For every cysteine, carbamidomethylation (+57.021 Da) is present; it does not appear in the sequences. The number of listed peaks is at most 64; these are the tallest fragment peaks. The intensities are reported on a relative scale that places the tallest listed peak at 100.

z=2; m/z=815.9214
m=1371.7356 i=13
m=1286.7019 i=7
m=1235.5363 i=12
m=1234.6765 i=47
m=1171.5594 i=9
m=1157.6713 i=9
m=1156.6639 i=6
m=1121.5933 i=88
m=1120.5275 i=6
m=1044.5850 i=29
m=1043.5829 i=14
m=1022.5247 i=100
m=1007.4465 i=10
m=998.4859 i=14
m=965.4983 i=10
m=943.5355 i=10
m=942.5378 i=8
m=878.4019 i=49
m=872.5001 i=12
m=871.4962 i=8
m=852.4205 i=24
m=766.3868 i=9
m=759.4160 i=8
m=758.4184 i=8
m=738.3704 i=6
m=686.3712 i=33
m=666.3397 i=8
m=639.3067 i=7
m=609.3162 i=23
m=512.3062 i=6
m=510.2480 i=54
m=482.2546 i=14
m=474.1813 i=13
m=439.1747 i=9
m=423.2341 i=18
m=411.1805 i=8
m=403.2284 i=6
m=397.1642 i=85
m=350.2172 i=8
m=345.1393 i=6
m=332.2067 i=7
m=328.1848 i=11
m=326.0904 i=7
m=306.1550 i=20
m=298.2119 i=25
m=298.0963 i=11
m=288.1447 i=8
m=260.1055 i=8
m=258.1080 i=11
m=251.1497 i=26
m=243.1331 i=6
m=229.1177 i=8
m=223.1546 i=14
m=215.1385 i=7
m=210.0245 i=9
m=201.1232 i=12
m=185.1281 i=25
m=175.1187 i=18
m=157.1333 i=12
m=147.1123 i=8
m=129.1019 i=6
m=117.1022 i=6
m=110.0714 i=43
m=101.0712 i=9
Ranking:
* VCHLVGINVTDFTR	high, 99%
Monoisotopic mass: 1629.8297 Da | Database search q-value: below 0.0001 | Order taken from the database: T10-D11, F12-T13
Peaks accounted for:
1022.5247: y9
1121.5933: y10
397.1642: b3
510.2480: b4
1234.6765: y11
110.0714: immonium H
686.3712: y12^2+
251.1497: int HL
852.4205: y7
609.3162: b5
423.2341: y3
175.1187: y1
223.1546: int HL-28
482.2546: a4
1371.7356: y12
201.1232: int VT
298.0963: int CH
965.4983: y8
766.3868: y13^2+
411.1805: int CHL
350.2172: int HLV
260.1055: b2
666.3397: b6
639.3067: y5
738.3704: y6
Probably mixed in: AILVDLEPGTM(+15.99)DSVR [z=2] - b2 185.1281, b3 298.2119, b5 512.3062, y8 878.4019, y9 1007.4465, y10 1120.5275

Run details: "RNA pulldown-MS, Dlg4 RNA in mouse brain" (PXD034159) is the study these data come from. Species sampled: Mus musculus. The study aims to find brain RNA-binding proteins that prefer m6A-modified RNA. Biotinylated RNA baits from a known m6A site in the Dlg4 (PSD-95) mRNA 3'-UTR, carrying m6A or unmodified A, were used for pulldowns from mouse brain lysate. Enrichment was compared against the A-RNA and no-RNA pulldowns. Recorded for this sample: material: brain lysate; extract: RNA pulldown eluate (biotin elution). Digestion: trypsin. The spectra were recorded on Q Exactive HF.